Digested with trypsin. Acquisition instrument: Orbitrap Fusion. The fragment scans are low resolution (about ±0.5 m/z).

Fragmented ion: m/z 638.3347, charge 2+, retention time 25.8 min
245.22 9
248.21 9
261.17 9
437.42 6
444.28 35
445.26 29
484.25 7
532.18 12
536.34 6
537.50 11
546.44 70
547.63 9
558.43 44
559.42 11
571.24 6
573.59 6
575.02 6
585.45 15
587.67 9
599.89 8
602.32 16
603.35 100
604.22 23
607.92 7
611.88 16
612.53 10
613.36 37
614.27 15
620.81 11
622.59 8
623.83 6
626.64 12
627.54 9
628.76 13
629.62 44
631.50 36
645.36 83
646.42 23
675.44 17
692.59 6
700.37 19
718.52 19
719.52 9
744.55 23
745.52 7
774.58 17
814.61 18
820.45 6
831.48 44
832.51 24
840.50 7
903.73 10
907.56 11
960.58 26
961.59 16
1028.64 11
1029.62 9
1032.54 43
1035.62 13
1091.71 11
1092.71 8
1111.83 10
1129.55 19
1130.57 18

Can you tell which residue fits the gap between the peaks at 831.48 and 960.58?
For a gap of 129.10, the match is glutamate (E), with residue mass 129.04.

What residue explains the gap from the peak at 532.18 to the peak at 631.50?
A residue mass of 99.07, that of valine (V), matches the observed gap of 99.32.

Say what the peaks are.
ion	m/z
y2 +TK	248.21
y4 +PV	444.28
y5 +N	558.43
y6 +S	645.36
y7 +V	744.55
y8 +S	831.48
y9 +E	960.58
y10 +M	1091.71
y10²⁺	546.44
b5	532.18
b6 +V	631.50
b7 +S	718.52
b10 +NPV	1028.64
b11 +T	1129.55
b6-H2O	613.36
b7-H2O	700.37
parent-H2O²⁺	629.62
y5 isotope	559.42
b6-H2O isotope	614.27
y6 isotope	646.42
b7 isotope	719.52
y7 isotope	745.52
y9 isotope	961.59
b10 isotope	1029.62
y10 isotope	1092.71

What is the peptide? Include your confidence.
ALMESVSNPVTK
Estimated confidence: 99%

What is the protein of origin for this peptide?
Porphobilinogen deaminase (hemC, A0ABT5UPP7), residues 215 to 226; it is shared, with other genes numbering 1.

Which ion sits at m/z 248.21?
Peak at m/z 248.21, assigned y2: the last 2 residues (TK), charge 1+.

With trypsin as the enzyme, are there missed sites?
No site was missed.

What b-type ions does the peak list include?
b5, b6, b7, b10 and b11.